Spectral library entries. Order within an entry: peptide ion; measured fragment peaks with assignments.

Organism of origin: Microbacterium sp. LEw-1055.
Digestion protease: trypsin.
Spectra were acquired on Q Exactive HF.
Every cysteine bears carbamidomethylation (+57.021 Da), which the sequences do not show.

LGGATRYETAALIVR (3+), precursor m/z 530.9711
(120.08 17)
(129.10 17)
(143.12 23) (a2)
(171.11 22) (b2)
(175.12 100) (y1)
(244.17 57)
(257.16 22) (y2-NH3)
(500.35 21) (y4)
(571.40 21) (y5)
(642.43 19) (y6)
(743.48 27) (y7)
(1035.57 26) (y9)
Confidence: 0.99